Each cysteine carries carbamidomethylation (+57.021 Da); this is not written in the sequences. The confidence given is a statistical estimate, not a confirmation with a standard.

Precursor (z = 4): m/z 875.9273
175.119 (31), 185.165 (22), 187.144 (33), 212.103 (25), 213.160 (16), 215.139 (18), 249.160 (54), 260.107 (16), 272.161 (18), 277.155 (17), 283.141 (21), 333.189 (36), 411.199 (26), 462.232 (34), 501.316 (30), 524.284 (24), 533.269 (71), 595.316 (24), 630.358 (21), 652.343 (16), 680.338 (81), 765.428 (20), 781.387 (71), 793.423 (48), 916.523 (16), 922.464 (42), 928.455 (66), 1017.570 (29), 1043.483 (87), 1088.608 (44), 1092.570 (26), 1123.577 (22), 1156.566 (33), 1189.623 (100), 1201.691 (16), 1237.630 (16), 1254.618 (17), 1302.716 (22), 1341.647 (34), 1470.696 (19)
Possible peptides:
- LYPNAQLGKDDLAMMQQLEGGALDFTFAETGR	90%
PTMs: none | Formula: C153H238N40O50S2 | Precursor error: +1.4 ppm | Explained intensity: 55% | Backbone bonds with an ion: 12 of 31 | Residues whose order the peaks leave open: L1-Y2, P3-L18, G20-A22, T30-G31
Peak assignments:
| m/z | ion |
|---|---|
| 175.119 | y1+ |
| 212.103 | int. PN |
| 249.160 | a2+ |
| 260.107 | int. MQ |
| 277.155 | b2+ |
| 283.141 | int. PNA |
| 333.189 | y3+ |
| 411.199 | int. PNAQ |
| 462.232 | y4+ |
| 524.284 | int. PNAQL |
| 533.269 | y5+ |
| 680.338 | y6+ |
| 781.387 | y7+ |
| 928.455 | y8+ |
| 1043.483 | y9+ |
| 1156.566 | y10+ |
| 1341.647 | y13+ |
| 1470.696 | y14+ |
Probable co-eluting peptide: FGGADTLATSNTIAAAIR (2+), giving y5+ 501.316, y9+ 916.523, y10+ 1017.570, y11+ 1088.608, y12+ 1201.691

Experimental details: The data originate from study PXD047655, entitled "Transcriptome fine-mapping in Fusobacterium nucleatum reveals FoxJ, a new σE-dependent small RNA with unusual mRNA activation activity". The sample was prepared from Fusobacterium nucleatum subsp. nucleatum ATCC 23726. Experimental condition: strain: ATCC 23726; material: cells; genome: NZ_CP028109.1. Cleavage enzyme: trypsin. Instrument and fragmentation method: Orbitrap Fusion, HCD.